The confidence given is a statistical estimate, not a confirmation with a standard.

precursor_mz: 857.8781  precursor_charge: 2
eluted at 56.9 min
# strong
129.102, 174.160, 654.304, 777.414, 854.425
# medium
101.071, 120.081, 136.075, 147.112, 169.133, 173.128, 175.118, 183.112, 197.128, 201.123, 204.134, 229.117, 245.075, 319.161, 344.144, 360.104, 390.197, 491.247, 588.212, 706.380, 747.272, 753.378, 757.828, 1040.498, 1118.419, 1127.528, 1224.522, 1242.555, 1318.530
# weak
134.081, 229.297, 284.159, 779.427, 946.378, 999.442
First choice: LDDEDSWTVYTADGK
Match confidence: firm, 99%
Molecular formula: C74H107N17O30
Error: +2.7 ppm
Backbone bonds with an ion: 13 of 14
Species: Vibrio cholerae
Order not fixed by the main ion series: L1-D2
Labelled peaks: 129.10 -> y(1)-H2O, 854.43 -> y(8), 654.30 -> y(6), 491.25 -> y(5), 753.38 -> y(7), 1242.56 -> y(11), 201.12 -> a(2), 1127.53 -> y(10), 1040.50 -> y(9), 245.08 -> DE internal, 390.20 -> y(4), 136.08 -> immonium Y, 229.12 -> b(2), 204.13 -> y(2), 344.14 -> b(3), 319.16 -> y(3), 1224.52 -> b(10), 588.21 -> b(5), 360.10 -> DDE internal, 147.11 -> y(1)

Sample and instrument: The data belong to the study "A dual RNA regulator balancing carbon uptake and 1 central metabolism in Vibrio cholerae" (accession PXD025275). The sample material stems from Vibrio cholerae O1 biovar El Tor str. N16961. Conditions of this sample: material: cell lysate immunoprecipitate; genotype: wild type with SPA-tagged vcdP over-expression plasmid; treatment: anti-FLAG pull-down; medium: LB; time: mid-log phase. Digestion of the proteins employed trypsin. Mass spectrometer Q Exactive Plus, fragmentation HCD.